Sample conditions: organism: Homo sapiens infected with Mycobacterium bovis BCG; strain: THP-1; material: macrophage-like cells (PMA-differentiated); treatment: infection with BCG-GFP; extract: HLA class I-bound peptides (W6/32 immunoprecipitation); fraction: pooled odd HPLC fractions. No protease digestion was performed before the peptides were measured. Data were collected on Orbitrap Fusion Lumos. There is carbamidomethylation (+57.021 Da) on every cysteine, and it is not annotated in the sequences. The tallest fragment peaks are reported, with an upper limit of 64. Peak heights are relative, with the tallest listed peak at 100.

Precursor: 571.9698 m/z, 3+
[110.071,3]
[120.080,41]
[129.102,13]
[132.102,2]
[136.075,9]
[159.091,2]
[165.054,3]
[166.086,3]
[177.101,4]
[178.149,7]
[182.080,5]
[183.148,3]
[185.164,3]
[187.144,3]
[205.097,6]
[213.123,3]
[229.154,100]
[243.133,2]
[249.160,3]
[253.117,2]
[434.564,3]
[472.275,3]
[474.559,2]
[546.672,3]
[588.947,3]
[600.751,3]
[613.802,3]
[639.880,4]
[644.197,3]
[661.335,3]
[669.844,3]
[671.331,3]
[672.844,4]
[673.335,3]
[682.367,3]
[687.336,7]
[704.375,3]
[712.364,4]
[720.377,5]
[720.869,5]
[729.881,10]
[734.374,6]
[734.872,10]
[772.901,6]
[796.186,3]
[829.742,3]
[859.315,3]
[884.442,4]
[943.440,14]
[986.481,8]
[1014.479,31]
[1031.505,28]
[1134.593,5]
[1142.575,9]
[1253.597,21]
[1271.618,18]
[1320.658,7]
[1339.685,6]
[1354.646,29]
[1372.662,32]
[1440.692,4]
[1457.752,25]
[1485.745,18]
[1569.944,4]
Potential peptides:
* FGFYRSGQAKETIPL (confidence 99%)
Elemental formula: C80H120N20O22
Explained intensity: 66%
Bonds covered: 9 of 14
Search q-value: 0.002
Stretches of unproven order: F1-G2, F3-R5, S6-Q8
Assignments:
120.08  imm F
132.10  y1
136.08  imm Y
177.10  a2
205.10  b2
229.15  y2
472.28  int. KETI
671.33  b5
734.37  b13-H2O^2+
734.87  b13-H2O^2+ iso1
943.44  b8
986.48  a9
1014.48  b9
1142.58  b10
1253.60  b11-H2O
1271.62  b11
1354.65  b12-H2O
1372.66  b12
1457.75  a13
1485.75  b13